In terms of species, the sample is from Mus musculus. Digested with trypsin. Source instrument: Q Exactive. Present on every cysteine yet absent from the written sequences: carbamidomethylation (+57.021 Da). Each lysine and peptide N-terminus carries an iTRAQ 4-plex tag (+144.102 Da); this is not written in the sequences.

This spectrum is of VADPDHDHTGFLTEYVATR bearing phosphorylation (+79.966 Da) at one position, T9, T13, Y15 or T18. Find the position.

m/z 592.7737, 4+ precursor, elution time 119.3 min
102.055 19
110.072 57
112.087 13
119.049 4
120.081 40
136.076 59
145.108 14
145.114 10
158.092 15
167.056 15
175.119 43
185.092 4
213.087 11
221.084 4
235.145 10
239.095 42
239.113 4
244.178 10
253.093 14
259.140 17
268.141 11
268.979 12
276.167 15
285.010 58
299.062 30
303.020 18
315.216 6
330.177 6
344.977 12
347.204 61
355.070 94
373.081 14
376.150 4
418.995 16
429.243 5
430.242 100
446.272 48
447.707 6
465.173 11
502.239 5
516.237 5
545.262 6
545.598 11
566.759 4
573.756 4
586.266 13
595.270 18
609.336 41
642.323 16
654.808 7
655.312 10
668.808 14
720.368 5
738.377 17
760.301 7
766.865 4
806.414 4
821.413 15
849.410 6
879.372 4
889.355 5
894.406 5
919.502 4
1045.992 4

The site of modification is T13; the peptide is VADPDHDHTGFLT(ph)EYVATR. The ion evidence from y5 at 609.336 and y6 at 738.377 matches a modified T13 and not a modification on Y15. A modification at T13 accounts for b9(2+) at 566.759, b10(2+) at 595.270 and b11(2+) at 668.808, whereas one at T9 does not. y3 at 347.204, y4 at 446.272 and y5 at 609.336 will fit T13 but will not fit T18.

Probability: 99%
Marked peaks: 102.055 -> imm(E), 110.072 -> imm(H), 112.087 -> imm(R-NH3), 120.081 -> imm(F), 136.076 -> imm(Y), 145.108 -> intact tag, 158.092 -> y1-NH3, 175.119 -> y1, 185.092 -> internal DP-CO, 213.087 -> internal DP, 239.113 -> internal HT, 244.178 -> b1, 253.093 -> internal DH, 259.140 -> y2-NH3, 276.167 -> y2, 315.216 -> b2, 330.177 -> y3-NH3, 347.204 -> y3, 429.243 -> y4-NH3, 430.242 -> b3, 446.272 -> y4, 447.707 -> b7(2+), 465.173 -> internal DPDH, 516.237 -> b8(2+), 566.759 -> b9(2+), 586.266 -> b10-H2O(2+), 595.270 -> b10(2+), 609.336 -> y5, 642.323 -> b5, 668.808 -> b11(2+), 720.368 -> y6-H2O, 738.377 -> y6, 766.865 -> b13-H3PO4(2+), 821.413 -> y7-H3PO4, 894.406 -> b7